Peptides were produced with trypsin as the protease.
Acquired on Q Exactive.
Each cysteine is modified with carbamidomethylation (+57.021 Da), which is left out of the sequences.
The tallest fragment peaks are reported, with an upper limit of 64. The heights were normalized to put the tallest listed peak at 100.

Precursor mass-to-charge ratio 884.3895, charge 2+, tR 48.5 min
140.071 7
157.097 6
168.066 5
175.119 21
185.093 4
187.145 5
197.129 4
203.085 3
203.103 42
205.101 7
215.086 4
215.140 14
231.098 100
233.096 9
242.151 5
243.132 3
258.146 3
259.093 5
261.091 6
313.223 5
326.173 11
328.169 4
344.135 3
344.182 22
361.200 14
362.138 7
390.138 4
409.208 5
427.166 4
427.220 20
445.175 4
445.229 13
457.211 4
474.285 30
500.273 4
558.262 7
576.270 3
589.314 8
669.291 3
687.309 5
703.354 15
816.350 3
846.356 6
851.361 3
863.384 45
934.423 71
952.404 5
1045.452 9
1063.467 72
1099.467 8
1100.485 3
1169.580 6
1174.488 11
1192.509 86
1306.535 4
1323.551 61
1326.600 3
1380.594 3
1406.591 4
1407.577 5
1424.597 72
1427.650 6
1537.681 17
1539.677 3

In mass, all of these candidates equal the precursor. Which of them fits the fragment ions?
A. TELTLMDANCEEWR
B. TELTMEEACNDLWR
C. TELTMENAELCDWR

Which one? B, TELTMEEACNDLWR.

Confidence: 0.99
Explained peaks: 175.119 = y1, 361.200 = y2, 474.285 = y3, 589.314 = y4, 703.354 = y5, 863.384 = y6, 934.423 = y7, 1063.467 = y8, 1192.509 = y9, 1323.551 = y10, 1424.597 = y11, 1537.681 = y12, 231.098 = b2, 344.182 = b3, 445.229 = b4, 576.270 = b5, 1407.577 = b12, 846.356 = y6-NH3, 1045.452 = y8-H2O, 1174.488 = y9-H2O, 1406.591 = y11-H2O, 326.173 = b3-H2O, 427.220 = b4-H2O, 558.262 = b5-H2O, 687.309 = b6-H2O, 816.350 = b7-H2O, 203.103 = a2, 187.145 = int(LT-CO), 197.129 = int(LT-H2O), 205.101 = int(TM-CO), 215.086 = int(TM-H2O), 215.140 = int(LT), 233.096 = int(TM), 243.132 = int(EL), 259.093 = int(EE), 261.091 = int(ME), 362.138 = int(TME)